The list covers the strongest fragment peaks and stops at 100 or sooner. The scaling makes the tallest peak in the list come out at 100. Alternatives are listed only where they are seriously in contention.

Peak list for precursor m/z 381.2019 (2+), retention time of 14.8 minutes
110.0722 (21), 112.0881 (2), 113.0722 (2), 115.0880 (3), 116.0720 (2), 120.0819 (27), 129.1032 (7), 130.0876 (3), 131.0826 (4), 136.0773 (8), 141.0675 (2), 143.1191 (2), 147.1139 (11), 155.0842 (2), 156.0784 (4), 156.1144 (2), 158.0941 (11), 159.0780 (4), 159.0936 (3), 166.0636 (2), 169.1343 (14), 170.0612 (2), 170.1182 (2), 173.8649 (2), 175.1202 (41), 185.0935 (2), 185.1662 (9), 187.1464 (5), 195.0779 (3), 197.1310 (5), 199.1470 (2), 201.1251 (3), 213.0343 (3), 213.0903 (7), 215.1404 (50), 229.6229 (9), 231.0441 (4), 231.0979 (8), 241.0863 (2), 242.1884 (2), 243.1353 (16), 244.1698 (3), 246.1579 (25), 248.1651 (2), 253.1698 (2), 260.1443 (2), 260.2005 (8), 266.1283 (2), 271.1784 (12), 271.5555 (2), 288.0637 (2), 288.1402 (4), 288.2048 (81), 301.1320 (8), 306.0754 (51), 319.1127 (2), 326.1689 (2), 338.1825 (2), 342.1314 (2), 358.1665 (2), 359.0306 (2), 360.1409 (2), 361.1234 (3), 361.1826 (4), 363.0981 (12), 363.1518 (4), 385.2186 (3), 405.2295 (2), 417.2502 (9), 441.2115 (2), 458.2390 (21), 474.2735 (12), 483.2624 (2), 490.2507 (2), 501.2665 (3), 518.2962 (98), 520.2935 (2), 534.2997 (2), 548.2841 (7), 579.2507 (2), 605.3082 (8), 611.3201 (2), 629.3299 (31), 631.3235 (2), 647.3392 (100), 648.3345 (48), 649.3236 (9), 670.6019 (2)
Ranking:
1. GVMGLER (90%)
Modifications: none | Calculated mass: 760.3902 Da | Mass error: -1.2 ppm | Cleavages seen: 5 of 6 | From protein: Ciliated left-right organizer ZP-N domains-containing protein (CIROZ, Q8N9H9)
Ions assigned:
m/z 112.0881: immonium R-NH3
m/z 129.1032: a2
m/z 158.0941: y1-NH3
m/z 175.1202: y1
m/z 260.1443: a3
m/z 288.1402: b3
m/z 417.2502: y3
m/z 458.2390: b5
m/z 474.2735: y4
m/z 605.3082: y5

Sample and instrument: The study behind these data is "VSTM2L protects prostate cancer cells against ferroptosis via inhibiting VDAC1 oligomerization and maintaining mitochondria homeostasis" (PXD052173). The biological material was derived from Homo sapiens. Digestion: trypsin. The mass spectrometer used was Q Exactive HF, with HCD as the fragmentation method.